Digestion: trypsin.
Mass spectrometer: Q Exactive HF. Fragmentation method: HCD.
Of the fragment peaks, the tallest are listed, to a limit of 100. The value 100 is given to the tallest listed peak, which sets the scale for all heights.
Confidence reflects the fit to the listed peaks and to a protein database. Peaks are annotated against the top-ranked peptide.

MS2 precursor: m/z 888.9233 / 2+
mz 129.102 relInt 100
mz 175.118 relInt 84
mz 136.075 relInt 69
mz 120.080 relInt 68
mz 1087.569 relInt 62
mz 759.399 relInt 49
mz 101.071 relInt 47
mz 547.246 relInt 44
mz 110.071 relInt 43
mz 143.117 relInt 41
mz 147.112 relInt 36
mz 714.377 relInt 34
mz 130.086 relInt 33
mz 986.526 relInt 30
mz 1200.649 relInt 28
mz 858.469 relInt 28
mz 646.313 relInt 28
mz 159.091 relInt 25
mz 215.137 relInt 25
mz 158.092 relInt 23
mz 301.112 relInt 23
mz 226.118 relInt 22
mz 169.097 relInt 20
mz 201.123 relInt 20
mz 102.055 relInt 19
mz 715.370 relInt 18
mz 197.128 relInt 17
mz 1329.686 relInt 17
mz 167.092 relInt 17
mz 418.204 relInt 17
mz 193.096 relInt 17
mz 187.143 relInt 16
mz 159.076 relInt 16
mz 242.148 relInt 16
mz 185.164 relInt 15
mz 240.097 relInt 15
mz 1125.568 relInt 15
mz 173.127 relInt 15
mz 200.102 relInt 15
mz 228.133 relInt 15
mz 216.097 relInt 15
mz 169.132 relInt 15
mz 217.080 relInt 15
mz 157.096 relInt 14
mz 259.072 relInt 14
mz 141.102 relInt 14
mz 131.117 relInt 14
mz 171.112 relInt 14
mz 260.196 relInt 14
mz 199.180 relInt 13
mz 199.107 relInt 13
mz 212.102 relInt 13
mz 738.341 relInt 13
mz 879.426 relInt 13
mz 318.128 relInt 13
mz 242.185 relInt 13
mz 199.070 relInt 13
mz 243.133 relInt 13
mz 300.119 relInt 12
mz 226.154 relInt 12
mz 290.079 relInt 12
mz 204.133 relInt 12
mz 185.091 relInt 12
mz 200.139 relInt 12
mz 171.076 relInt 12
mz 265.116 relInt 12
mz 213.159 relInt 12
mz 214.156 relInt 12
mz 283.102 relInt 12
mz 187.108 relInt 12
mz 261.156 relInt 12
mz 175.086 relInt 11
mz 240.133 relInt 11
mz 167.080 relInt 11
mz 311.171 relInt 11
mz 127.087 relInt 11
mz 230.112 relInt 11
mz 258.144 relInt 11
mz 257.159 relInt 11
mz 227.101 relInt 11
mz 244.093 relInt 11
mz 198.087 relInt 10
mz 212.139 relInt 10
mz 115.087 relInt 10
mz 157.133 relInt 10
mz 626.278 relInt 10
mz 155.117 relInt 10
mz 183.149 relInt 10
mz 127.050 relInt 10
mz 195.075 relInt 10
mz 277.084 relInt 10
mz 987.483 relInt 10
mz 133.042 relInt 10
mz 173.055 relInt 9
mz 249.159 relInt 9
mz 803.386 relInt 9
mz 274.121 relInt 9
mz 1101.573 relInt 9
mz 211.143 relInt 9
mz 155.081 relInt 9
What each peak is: y1 +R (175.118), y3 +NE (418.204), y4 +E (547.246), y5 +V (646.313), y6 +L (759.399), y7 +V (858.469), y8 +Q (986.526), y9 +T (1087.569), y10 +L (1200.649), y11 +E (1329.686), b2 +GD (173.055), b3 +Q (301.112), y1-NH3 (158.092), b3-H2O (283.102), b6-CH4SO (626.278), Imm-Q (101.071), Imm-E (102.055)
ID: GDQM[+15.9949]ELTQVLVENER, 99%
Formula: C72H121N21O29S
Calculated monoisotopic mass: 1775.8360 Da
Precursor error: -2.2 ppm
Bond coverage: 12 of 14